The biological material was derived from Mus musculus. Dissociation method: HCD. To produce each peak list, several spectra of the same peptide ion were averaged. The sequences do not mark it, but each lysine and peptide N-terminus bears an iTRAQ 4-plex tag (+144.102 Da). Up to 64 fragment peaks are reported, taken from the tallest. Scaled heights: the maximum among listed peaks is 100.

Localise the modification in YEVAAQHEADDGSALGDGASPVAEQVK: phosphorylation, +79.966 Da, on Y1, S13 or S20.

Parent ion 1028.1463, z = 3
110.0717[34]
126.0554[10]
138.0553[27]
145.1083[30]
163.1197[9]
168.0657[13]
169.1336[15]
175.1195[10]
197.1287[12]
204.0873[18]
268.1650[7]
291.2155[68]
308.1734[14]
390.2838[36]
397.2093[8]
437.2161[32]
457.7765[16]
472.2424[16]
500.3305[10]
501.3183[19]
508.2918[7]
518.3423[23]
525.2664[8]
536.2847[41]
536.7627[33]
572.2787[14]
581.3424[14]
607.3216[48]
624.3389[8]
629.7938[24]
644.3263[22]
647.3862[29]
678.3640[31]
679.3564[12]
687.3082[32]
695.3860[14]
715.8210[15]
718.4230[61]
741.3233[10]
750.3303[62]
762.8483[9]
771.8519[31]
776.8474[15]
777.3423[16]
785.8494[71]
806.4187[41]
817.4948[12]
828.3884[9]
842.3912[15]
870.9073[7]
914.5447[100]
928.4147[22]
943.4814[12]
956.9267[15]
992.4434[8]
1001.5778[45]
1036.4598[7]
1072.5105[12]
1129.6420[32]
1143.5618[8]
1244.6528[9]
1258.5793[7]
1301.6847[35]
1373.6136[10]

ion(s): y8 at 1001.5778, y10 at 1129.6420 and y12 at 1301.6847 | fits: S13 | does not fit: S20. Fits S13, not Y1: b3 at 536.2847, b8++ at 536.7627 and b4 at 607.3216. The modified site is S13, giving YEVAAQHEADDGS[Phospho]ALGDGASPVAEQVK.

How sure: 99%
Marked peaks: y7 914.5447, b14-H3PO4++ 785.8494, y1 291.2155, b13-H3PO4++ 750.3303, y5 718.4230, b4 607.3216, y8 1001.5778, b3 536.2847, b6 806.4187, y2 390.2838, y12 1301.6847, H immonium 110.0717, b8++ 536.7627, b2 437.2161, y10 1129.6420, b11++ 687.3082, b5 678.3640, tag ion 145.1083, y4 647.3862, b10++ 629.7938, y3 518.3423, b17-H3PO4++ 928.4147, y3-NH3 501.3183, y7++ 457.7765, b7++ 472.2424, b15-H3PO4++ 842.3912, b12++ 715.8210, int PV-CO 169.1336, b18-H3PO4++ 956.9267, b1 308.1734, b9++ 572.2787, b7 943.4814, b8 1072.5105, y6 817.4948, b5 iso1 679.3564, int PV 197.1287, y3-H2O 500.3305, b11 1373.6136, y11 1244.6528, int PVAEQ 525.2664, int PVAE 397.2093, int PVAEQV 624.3389, b19-H3PO4++ 992.4434, b9 1143.5618, b10 1258.5793, int PVA 268.1650, b16-H3PO4++ 870.9073, a3 508.2918